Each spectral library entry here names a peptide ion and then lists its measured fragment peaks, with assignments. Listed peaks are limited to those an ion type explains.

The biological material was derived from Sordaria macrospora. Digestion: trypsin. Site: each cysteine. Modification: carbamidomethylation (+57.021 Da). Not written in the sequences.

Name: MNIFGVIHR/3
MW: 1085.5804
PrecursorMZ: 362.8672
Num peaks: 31
86.097 65 immonium L/I
104.053 98 immonium M
110.072 5 immonium H
120.081 37 immonium F
156.593 2 y2^2+
175.119 29 y1
200.139 67 NI-CO internal
205.097 6 FG internal
213.136 3 y3^2+
218.096 3 a2
228.134 15 NI internal
229.064 8 b2-NH3
233.165 17 IF-CO internal
246.091 20 b2
251.149 2 IH internal
261.159 2 IF internal
291.178 6 y5^2+
294.167 4 y2-H2O
295.150 5 y2-NH3
304.165 2 FGV internal
312.178 31 y2
318.182 1 IFG internal
375.204 2 NIF internal
407.243 2 GVIH internal
408.234 2 y3-NH3
425.262 47 y3
524.333 9 y4
564.325 2 y5-NH3
581.351 96 y5
711.387 3 y6-NH3
728.420 100 y6
Confidence: 99%